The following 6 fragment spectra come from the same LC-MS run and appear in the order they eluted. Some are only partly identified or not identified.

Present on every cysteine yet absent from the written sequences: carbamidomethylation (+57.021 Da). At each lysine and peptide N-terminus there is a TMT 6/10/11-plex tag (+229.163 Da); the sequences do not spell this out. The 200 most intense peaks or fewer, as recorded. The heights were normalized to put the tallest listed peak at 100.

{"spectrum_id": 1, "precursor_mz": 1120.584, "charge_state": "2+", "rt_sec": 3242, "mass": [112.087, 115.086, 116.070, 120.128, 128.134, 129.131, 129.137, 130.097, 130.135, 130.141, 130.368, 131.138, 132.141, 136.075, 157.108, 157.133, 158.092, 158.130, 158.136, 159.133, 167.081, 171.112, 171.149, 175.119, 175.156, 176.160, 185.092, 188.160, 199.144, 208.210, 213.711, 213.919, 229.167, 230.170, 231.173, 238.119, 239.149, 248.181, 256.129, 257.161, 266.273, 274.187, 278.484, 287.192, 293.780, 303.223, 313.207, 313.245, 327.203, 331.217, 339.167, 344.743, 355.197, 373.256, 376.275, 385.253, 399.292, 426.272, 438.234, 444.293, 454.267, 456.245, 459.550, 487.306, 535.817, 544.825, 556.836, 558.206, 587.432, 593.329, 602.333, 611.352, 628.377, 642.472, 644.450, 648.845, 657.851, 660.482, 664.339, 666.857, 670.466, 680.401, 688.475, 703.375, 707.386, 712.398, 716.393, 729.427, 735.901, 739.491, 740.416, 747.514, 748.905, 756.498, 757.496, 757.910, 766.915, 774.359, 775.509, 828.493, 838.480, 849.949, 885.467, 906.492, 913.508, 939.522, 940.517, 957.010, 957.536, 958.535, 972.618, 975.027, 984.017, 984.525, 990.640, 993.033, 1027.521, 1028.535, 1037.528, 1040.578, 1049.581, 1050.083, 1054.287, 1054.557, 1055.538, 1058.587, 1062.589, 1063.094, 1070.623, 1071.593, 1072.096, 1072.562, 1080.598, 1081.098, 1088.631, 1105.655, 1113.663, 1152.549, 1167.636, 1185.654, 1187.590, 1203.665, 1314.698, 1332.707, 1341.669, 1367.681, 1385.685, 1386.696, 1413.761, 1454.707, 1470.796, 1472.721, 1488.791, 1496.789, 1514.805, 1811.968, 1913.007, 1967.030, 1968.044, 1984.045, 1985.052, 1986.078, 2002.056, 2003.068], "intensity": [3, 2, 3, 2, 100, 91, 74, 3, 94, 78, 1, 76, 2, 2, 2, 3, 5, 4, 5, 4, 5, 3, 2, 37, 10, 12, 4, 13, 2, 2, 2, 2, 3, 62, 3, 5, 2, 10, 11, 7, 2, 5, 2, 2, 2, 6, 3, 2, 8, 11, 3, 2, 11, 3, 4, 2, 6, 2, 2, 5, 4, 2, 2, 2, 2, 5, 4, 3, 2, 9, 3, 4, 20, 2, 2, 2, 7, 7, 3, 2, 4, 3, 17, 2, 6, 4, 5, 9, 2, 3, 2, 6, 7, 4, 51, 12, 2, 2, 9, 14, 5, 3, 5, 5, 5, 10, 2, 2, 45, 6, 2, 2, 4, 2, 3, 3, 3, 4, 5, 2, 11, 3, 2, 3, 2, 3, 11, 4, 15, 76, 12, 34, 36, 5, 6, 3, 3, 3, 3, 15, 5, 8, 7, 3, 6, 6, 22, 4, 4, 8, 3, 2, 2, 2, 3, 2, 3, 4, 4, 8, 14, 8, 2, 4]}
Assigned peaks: imm(R-NH3) at 112.087, tag reporter at 128.134, tag reporter at 129.131, tag reporter at 129.137, tag reporter at 130.135, tag reporter at 130.141, tag reporter at 131.138, tag reporter iso1 at 132.141, y1-H2O at 157.108, y1-NH3 at 158.092, int(PS-H2O) at 167.081, int(AV) at 171.112, int(VV-CO) at 171.149, y1 at 175.119, int(PS) at 185.092, int(VV) at 199.144, tag ion at 230.170, tag ion iso1 at 231.173, int(PSA-H2O) at 238.119, int(PSA) at 256.129, y2-NH3 at 257.161, y2 at 274.187, a1 at 303.223, b1 at 331.217, int(PSAV) at 355.197, y3 at 373.256, y4 at 444.293, int(PSAVV) at 454.267, int(PTDDE) at 558.206, y6-NH3 at 611.352, y6 at 628.377, b8-H3PO4++ at 657.851, a2 at 660.482, b2-H2O at 670.466, b2 at 688.475, b9-H3PO4++ at 707.386, y7-NH3 at 712.398, y7 at 729.427, b3-H3PO4 at 757.496, b10-H3PO4++ at 757.910, y8 at 828.493, b12-H3PO4++ at 849.949, b13-H3PO4++ at 885.467, y15-H3PO4++ at 906.492, y9-H2O at 939.522, y9-H2O iso1 at 940.517, y9 at 957.536, y9 iso1 at 958.535, y10-H2O at 1054.557, y10-NH3 at 1055.538, b6-H3PO4 at 1070.623, precursor-H3PO4++ at 1071.593, precursor-H3PO4++ iso1 at 1072.096, y10 at 1072.562, b7-H3PO4 at 1185.654, y11 at 1187.590, b8-H3PO4 at 1314.698, y13-H2O at 1367.681, y13 at 1385.685, y13 iso1 at 1386.696, b9-H3PO4 at 1413.761, y14-H3PO4 at 1454.707, b10-H3PO4 at 1514.805, y15-H3PO4 at 1811.968
Suggested sequence: TKS[Phospho]PTDDEVTPSAVVR (confidence 90%); else TKSPT[Phospho]DDEVTPSAVVR (confidence 10%)
Intensity explained: 73%
Taxon: Homo sapiens

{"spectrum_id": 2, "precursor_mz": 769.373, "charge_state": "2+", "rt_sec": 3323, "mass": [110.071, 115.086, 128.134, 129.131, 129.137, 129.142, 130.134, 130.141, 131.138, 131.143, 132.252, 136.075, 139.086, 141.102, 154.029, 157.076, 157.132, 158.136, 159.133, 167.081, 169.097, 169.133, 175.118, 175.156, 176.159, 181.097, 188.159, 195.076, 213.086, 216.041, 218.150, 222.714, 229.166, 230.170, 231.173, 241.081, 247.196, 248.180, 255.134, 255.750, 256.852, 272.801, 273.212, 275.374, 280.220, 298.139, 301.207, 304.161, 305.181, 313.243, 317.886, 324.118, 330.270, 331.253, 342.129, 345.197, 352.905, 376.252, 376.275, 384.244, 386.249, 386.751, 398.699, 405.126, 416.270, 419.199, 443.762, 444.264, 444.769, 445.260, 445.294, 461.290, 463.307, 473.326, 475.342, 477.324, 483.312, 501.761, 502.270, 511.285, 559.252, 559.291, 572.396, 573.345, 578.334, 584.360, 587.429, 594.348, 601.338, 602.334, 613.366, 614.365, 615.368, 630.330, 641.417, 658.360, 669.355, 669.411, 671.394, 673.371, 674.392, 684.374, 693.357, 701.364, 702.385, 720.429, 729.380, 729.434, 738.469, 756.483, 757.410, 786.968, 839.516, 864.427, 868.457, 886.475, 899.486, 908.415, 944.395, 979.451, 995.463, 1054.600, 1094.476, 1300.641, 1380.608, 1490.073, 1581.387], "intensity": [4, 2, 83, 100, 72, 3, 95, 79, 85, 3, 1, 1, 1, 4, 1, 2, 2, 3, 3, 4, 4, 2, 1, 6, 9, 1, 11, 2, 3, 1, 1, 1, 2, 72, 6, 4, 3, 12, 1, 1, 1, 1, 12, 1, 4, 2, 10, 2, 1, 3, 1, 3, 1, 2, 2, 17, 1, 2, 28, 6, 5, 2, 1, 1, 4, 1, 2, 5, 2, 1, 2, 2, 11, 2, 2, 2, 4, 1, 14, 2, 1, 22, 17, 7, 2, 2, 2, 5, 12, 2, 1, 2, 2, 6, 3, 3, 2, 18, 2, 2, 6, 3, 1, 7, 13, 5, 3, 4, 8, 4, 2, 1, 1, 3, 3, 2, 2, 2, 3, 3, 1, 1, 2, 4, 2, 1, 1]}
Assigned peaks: tag reporter at 128.134, tag reporter at 129.131, tag reporter at 129.137, tag reporter at 129.142, tag reporter at 130.134, tag reporter at 130.141, tag reporter at 131.138, tag reporter at 131.143, imm(Y) at 136.075, imm(Y(ph)) at 216.041, tag ion at 230.170, tag ion iso1 at 231.173, b1 at 345.197, y1 at 376.275, a2 at 416.270, b2 at 444.264, y2-H2O at 445.294, y2 at 463.307, b3 at 559.291, y3 at 594.348, a4 at 602.334, b4 at 630.330, a5 at 673.371, b5 at 701.364, y5 at 908.415, b6 at 944.395, y6 at 979.451, y7 at 1094.476
Suggested sequence: DVDAAY[Phospho]MSK (confidence 99%)
Intensity explained: 68%
Taxon: Homo sapiens

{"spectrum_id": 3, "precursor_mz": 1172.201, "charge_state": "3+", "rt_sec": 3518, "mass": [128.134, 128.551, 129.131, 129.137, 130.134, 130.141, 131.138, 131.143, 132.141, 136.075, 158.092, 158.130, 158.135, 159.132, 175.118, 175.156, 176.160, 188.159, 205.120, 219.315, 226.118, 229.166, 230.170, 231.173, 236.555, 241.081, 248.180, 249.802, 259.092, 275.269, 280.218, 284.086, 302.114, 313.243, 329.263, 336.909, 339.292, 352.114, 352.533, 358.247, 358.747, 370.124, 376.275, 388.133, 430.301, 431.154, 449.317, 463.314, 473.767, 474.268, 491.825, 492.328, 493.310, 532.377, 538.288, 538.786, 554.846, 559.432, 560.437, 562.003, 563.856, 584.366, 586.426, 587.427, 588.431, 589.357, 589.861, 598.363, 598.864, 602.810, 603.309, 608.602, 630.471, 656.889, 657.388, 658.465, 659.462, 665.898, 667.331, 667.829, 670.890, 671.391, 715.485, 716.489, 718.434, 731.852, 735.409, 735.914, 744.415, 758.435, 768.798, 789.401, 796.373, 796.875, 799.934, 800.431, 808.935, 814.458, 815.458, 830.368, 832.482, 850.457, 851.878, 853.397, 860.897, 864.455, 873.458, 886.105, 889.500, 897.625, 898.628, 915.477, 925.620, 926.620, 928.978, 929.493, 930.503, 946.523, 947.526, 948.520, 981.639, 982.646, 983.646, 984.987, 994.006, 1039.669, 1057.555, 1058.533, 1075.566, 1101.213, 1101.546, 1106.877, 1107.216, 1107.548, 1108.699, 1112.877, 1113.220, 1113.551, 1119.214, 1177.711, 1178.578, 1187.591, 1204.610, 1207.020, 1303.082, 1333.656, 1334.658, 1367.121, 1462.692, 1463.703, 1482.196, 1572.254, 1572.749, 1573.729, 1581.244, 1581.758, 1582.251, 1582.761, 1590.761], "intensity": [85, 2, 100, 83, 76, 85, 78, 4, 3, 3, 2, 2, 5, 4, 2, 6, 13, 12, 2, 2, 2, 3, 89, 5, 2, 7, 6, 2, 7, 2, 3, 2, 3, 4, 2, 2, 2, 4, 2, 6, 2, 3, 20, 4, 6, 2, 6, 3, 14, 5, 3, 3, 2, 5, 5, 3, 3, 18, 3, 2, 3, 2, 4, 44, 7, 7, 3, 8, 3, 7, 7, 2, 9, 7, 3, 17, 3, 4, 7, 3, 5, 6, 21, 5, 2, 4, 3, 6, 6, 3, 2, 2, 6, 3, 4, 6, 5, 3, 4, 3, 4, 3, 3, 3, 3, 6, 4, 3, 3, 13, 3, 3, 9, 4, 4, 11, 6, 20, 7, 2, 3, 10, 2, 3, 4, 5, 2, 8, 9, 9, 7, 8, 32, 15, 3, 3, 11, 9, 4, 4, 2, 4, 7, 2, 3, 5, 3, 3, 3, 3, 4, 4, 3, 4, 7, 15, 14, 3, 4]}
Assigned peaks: tag reporter at 128.134, tag reporter at 129.131, tag reporter at 129.137, tag reporter at 130.134, tag reporter at 130.141, tag reporter at 131.138, tag reporter at 131.143, tag reporter iso1 at 132.141, imm(Y) at 136.075, int(AGP) at 226.118, tag ion at 230.170, tag ion iso1 at 231.173, int(EE-H2O) at 241.081, int(EE) at 259.092, b3++ at 358.247, b3++ iso1 at 358.747, int(EEE-H2O) at 370.124, y1 at 376.275, int(EEE) at 388.133, b5++ at 463.314, y8++ at 473.767, y8++ iso1 at 474.268, b6++ at 491.825, b6++ iso1 at 492.328, y2 at 532.377, y9++ at 538.288, y9++ iso1 at 538.786, b8-H3PO4++ at 554.846, a1 at 559.432, a1 iso1 at 560.437, b1 at 587.427, b1 iso1 at 588.431, b9-H3PO4++ at 598.363, b9-H3PO4++ iso1 at 598.864, y10++ at 602.810, y10++ iso1 at 603.309, a2 at 630.471, b2 at 658.465, y11++ at 667.331, y11++ iso1 at 667.829, b3 at 715.485, b3 iso1 at 716.489, y4 at 718.434, y12++ at 731.852, y5-NH3 at 758.435, y13++ at 796.373, y13++ iso1 at 796.875, y6-NH3 at 815.458, y6 at 832.482, y14-H2O++ at 851.878, y14++ at 860.897, y7 at 889.500, a5 at 897.625, a5 iso1 at 898.628, b5 at 925.620, b5 iso1 at 926.620, y8-NH3 at 929.493, y8-NH3 iso1 at 930.503, y8 at 946.523, y8 iso1 at 947.526, b6 at 982.646, b6 iso1 at 983.646, b7 at 1039.669, y9-H2O at 1057.555, y9-NH3 at 1058.533, y9 at 1075.566, b8-H3PO4 at 1108.699, y10-NH3 at 1187.591, y10 at 1204.610, y11 at 1333.656, y11 iso1 at 1334.658, y12 at 1462.692, y12 iso1 at 1463.703, y13-H2O at 1573.729
Suggested sequence: KAGPLGGS[Phospho]SY[Phospho]EEEEEEEEGGGGGERK (confidence 50%); else KAGPLGGSS[Phospho]Y[Phospho]EEEEEEEEGGGGGERK (confidence 40%); else KAGPLGGS[Phospho]S[Phospho]YEEEEEEEEGGGGGERK (confidence 10%)
Taxon: Homo sapiens

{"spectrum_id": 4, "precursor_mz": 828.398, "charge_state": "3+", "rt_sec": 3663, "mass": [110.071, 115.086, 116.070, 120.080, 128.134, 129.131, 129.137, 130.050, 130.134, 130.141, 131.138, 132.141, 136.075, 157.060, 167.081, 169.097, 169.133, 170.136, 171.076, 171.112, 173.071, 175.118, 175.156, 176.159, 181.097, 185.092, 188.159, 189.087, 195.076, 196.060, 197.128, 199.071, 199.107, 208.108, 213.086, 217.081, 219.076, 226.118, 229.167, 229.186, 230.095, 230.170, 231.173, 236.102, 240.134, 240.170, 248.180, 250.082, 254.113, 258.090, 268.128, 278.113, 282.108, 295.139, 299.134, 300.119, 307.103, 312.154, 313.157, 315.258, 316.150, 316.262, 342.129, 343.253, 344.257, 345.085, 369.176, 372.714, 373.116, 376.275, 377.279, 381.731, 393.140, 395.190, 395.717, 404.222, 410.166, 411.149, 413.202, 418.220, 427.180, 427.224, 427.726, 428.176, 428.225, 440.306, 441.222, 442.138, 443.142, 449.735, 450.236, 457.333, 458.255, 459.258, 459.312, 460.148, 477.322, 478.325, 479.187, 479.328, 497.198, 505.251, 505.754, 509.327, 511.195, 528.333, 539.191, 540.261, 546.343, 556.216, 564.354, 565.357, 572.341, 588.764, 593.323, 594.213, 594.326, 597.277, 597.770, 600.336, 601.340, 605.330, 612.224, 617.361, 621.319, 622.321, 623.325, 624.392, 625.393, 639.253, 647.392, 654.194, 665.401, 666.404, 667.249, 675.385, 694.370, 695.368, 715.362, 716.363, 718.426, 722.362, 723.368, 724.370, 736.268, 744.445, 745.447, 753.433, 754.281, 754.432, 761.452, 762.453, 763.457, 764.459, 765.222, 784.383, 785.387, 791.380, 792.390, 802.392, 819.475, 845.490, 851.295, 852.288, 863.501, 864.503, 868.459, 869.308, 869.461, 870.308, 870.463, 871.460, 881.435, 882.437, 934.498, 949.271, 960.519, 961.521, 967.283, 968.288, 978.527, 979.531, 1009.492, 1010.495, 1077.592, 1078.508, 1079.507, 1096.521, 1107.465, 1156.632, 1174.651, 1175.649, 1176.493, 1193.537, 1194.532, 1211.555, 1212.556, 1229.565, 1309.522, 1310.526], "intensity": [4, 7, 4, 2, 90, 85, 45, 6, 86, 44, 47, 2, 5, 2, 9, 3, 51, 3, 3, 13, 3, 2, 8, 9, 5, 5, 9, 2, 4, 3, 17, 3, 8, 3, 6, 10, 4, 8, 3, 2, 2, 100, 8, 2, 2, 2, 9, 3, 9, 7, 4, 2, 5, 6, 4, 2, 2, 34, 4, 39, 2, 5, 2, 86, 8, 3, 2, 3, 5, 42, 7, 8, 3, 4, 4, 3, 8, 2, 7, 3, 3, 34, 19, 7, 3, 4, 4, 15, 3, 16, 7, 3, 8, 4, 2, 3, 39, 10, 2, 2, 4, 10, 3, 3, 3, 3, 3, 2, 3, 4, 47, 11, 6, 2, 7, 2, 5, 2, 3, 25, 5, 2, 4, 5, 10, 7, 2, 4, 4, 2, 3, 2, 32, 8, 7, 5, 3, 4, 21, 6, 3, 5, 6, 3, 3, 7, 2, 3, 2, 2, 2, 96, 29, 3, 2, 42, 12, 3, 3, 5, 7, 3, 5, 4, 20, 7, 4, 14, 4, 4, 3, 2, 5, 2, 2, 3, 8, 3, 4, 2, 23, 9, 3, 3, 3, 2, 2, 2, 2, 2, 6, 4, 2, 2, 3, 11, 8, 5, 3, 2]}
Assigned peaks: tag reporter at 128.134, tag reporter at 129.131, tag reporter at 129.137, tag reporter at 130.134, tag reporter at 130.141, tag reporter at 131.138, tag reporter iso1 at 132.141, int(PV-CO) at 169.133, int(PV-CO) iso1 at 170.136, int(TS-H2O) at 171.076, int(TP-CO) at 171.112, int(TP-H2O) at 181.097, int(DP-CO) at 185.092, int(TS) at 189.087, int(PV) at 197.128, int(DT-H2O) at 199.071, int(TP) at 199.107, int(DP) at 213.086, int(DT) at 217.081, int(PQ) at 226.118, int(PC-CO) at 230.095, tag ion at 230.170, tag ion iso1 at 231.173, int(PC) at 258.090, int(SDP-H2O) at 282.108, int(SDP) at 300.119, int(DPV) at 312.154, int(DPV) iso1 at 313.157, a1 at 315.258, int(VDT) at 316.150, a1 iso1 at 316.262, b1 at 343.253, b1 iso1 at 344.257, int(PCD) at 373.116, y1 at 376.275, y1 iso1 at 377.279, y5++ at 381.731, int(PVDT) at 413.202, int(DPVD) at 427.180, int(PQSD) at 428.176, b2 at 440.306, y2-H2O at 459.312, y2 at 477.322, y2 iso1 at 478.325, y2 iso2 at 479.328, y3-H2O at 546.343, y3 at 564.354, y3 iso1 at 565.357, a3 at 572.341, b3 at 600.336, b3 iso1 at 601.340, y4-H2O at 647.392, y4 at 665.401, y4 iso1 at 666.404, b4 at 715.362, b4 iso1 at 716.363, y5-H2O at 744.445, y5-H2O iso1 at 745.447, y5 at 762.453, y5 iso1 at 763.457, y5 iso2 at 764.459, int(PCDS[Phospho]PQ) at 765.222, b5-H3PO4 at 784.383, b5-H3PO4 iso1 at 785.387, y6-H2O at 845.490, y6 at 863.501, y6 iso1 at 864.503, b6-H3PO4 at 881.435, b6-H3PO4 iso1 at 882.437, y7-H2O at 960.519, y7-H2O iso1 at 961.521, y7 at 978.527, y7 iso1 at 979.531, b7-H3PO4 at 1009.492, b7-H3PO4 iso1 at 1010.495, y8 at 1077.592, b8-H3PO4 at 1096.521, b7 at 1107.465, y9-H2O at 1156.632, y9 at 1174.651, y9 iso1 at 1175.649, b8-H2O at 1176.493, b9-H3PO4 at 1211.555, b9-H3PO4 iso1 at 1212.556, b9 at 1309.522, b9 iso1 at 1310.526
Suggested sequence: IPCDS[Phospho]PQSDPVDTPTSTK (confidence 98%)
Intensity explained: 74%
Taxon: Homo sapiens

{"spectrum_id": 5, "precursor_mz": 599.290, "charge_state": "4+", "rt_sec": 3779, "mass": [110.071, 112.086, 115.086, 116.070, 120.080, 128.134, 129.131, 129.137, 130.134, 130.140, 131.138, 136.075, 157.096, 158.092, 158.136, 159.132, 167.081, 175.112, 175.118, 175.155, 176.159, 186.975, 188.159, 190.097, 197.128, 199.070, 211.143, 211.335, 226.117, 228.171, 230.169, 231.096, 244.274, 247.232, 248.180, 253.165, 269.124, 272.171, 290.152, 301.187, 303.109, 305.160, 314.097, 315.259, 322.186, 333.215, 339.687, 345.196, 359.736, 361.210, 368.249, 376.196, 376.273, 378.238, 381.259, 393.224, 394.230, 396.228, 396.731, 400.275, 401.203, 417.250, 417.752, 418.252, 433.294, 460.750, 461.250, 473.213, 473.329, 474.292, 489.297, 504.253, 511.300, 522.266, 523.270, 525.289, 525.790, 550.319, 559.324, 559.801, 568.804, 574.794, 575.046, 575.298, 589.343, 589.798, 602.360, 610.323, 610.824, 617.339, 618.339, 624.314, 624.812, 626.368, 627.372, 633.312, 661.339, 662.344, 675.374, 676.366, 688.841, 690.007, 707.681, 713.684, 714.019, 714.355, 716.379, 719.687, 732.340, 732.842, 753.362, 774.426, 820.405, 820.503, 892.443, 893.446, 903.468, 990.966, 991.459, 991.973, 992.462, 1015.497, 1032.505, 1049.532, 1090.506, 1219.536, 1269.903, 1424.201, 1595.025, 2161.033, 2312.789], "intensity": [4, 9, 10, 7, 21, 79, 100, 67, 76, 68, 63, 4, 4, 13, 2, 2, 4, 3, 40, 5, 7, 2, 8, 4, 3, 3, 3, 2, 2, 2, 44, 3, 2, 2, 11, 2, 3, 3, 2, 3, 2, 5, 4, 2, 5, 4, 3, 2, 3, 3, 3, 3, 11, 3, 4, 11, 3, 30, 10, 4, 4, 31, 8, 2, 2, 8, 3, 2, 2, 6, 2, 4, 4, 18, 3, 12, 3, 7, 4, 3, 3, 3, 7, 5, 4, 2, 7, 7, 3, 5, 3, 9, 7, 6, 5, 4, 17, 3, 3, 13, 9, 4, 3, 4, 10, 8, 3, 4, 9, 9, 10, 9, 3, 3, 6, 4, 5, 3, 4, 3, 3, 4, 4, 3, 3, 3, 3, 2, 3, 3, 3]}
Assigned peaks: imm(R-NH3) at 112.086, imm(F) at 120.080, tag reporter at 128.134, tag reporter at 129.131, tag reporter at 129.137, tag reporter at 130.134, tag reporter at 130.140, tag reporter at 131.138, y1-NH3 at 158.092, y1 at 175.118, tag ion at 230.169, y2-NH3 at 305.160, y2 at 322.186, a1 at 333.215, y5++ at 339.687, b2++ at 359.736, b1 at 361.210, y3-NH3 at 376.196, y3 at 393.224, y3 iso1 at 394.230, y6++ at 396.228, y6++ iso1 at 396.731, b3++ at 417.250, b3++ iso1 at 417.752, b3++ iso2 at 418.252, y7++ at 460.750, y7++ iso1 at 461.250, y4-H2O at 504.253, y4 at 522.266, y4 iso1 at 523.270, b5++ at 525.289, b5++ iso1 at 525.790, b6-H3PO4++ at 559.801, precursor-H3PO4++++ at 574.794, precursor-H3PO4++++ iso1 at 575.046, precursor-H3PO4++++ iso2 at 575.298, y9++ at 589.798, b7-H3PO4++ at 624.314, b7-H3PO4++ iso1 at 624.812, y5-NH3 at 661.339, y5-NH3 iso1 at 662.344, b8-H3PO4++ at 688.841, y12-H3PO4++ at 732.340, y12-H3PO4++ iso1 at 732.842, b9-H3PO4++ at 753.362, y6-NH3 at 774.426, y7-NH3 at 903.468, y8-NH3 at 1032.505, y8 at 1049.532
Suggested sequence: MKDTDS[Phospho]EEEIREAFR (confidence 75%); else MKDT[Phospho]DSEEEIREAFR (confidence 25%)
Taxon: Homo sapiens

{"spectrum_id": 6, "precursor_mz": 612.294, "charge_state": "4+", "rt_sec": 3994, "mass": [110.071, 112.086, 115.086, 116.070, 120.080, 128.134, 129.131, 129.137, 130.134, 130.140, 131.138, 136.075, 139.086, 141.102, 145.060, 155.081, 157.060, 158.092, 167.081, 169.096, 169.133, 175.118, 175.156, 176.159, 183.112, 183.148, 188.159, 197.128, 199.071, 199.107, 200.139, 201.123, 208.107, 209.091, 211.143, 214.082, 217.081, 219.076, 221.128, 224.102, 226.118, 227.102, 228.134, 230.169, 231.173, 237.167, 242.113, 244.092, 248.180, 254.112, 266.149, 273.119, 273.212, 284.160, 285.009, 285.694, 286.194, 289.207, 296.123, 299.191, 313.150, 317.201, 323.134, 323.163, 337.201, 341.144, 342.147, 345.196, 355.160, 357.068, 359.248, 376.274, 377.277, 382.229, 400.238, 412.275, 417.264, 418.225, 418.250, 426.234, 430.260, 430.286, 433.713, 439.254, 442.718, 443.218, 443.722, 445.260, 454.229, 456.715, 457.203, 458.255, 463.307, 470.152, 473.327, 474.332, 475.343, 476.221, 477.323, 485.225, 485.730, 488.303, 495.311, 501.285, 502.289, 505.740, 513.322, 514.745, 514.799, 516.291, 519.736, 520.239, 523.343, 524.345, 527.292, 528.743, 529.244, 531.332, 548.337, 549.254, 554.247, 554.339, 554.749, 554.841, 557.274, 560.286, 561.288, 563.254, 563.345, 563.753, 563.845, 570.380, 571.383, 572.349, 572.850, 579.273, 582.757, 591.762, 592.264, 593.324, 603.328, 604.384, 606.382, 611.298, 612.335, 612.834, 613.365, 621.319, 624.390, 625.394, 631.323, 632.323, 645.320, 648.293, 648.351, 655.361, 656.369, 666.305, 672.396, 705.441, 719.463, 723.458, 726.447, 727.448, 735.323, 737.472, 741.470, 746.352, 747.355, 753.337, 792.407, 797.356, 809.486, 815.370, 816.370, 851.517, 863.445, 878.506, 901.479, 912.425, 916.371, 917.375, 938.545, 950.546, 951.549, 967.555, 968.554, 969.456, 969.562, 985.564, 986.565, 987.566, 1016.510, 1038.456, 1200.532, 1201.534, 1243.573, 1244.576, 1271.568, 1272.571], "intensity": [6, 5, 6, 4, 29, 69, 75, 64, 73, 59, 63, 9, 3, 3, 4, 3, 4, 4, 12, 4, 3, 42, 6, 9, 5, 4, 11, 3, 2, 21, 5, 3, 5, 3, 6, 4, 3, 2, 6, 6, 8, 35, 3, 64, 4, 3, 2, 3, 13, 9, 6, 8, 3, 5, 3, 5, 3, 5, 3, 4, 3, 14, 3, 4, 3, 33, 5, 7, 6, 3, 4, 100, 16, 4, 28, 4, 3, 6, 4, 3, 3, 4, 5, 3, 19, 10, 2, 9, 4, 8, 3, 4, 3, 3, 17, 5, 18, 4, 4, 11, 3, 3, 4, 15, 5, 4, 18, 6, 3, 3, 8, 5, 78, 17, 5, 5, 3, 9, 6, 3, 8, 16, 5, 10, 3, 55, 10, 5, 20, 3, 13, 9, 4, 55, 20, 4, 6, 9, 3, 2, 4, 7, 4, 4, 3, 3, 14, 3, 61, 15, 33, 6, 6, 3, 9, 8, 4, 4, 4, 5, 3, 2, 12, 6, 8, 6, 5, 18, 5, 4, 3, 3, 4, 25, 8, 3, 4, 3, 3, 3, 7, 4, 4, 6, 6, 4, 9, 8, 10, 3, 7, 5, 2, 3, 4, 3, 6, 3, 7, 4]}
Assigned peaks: imm(F) at 120.080, tag reporter at 128.134, tag reporter at 129.131, tag reporter at 129.137, tag reporter at 130.134, tag reporter at 130.140, tag reporter at 131.138, int(PGS-H2O) at 224.102, int(GAP) at 226.118, tag ion at 230.169, tag ion iso1 at 231.173, int(PGS) at 242.113, a1 at 289.207, int(SGAP) at 313.150, b1 at 317.201, int(PEN-H2O) at 323.134, int(PEN) at 341.144, int(PEN) iso1 at 342.147, int(GAPE) at 355.160, y1-NH3 at 359.248, y1 at 376.274, y1 iso1 at 377.277, a2 at 417.264, b2 at 445.260, int(PENL) at 454.229, int(PGSSGA) at 457.203, y2 at 523.343, y2 iso1 at 524.345, b3 at 560.286, b3 iso1 at 561.288, a4 at 603.328, y3-H2O at 606.382, y3 at 624.390, y3 iso1 at 625.394, b4 at 631.323, b4 iso1 at 632.323, y4-H2O at 719.463, y4 at 737.472, b5 at 746.352, b5 iso1 at 747.355, b6-H3PO4 at 815.370, b6-H3PO4 iso1 at 816.370, y5 at 851.517, b7-H3PO4 at 912.425, b11-H3PO4 at 1200.532, b11-H3PO4 iso1 at 1201.534, b12-H3PO4 at 1271.568, b12-H3PO4 iso1 at 1272.571
Suggested sequence: SQDADS[Phospho]PGSSGAPENLTFK (confidence 99%)
Intensity explained: 52%
Taxon: Homo sapiens

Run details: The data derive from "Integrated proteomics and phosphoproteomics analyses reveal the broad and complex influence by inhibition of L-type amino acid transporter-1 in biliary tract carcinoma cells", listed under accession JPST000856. The sample was prepared from Homo sapiens. Digestion: trypsin. Instrument for these spectra: Q Exactive.